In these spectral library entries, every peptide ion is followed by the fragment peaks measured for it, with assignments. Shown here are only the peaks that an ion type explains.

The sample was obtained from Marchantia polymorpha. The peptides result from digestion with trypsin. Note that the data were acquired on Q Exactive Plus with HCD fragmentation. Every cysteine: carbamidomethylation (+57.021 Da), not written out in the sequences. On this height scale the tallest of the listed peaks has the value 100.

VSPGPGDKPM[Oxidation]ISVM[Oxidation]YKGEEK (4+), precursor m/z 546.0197
102.055 (10) immonium E
127.087 (35) PG-CO internal
129.102 (100) y1-H2O
130.086 (19) y1-NH3
136.076 (15) immonium Y
147.113 (34) y1
155.081 (58) PG internal
159.113 (43) a2
169.097 (11) b2-H2O
187.107 (36) b2
258.144 (18) y2-H2O
270.107 (8) PGD internal
276.155 (28) y2
327.129 (8) GPGD internal
424.180 (7) PGPGD internal
462.217 (16) y4
499.494 (81) y18 4+
499.744 (61) y18 4+ M+1
581.948 (16) y15 3+
590.308 (12) y5
592.965 (36) b17 3+
614.297 (67) y16 3+
633.305 (74) y17 3+
665.655 (20) y18 3+
690.350 (9) y12-CH4SO 2+
722.346 (11) y12 2+
753.376 (11) y6
786.397 (7) y13 2+
836.414 (6) y7-CH4SO
840.413 (10) y15-CH4SO 2+
872.419 (16) y15 2+
888.943 (7) b17 2+
900.407 (11) y7
917.458 (9) y17-CH4SO 2+
920.937 (8) y16 2+
949.452 (11) y17 2+
999.480 (7) y8
Confidence: secure, 99%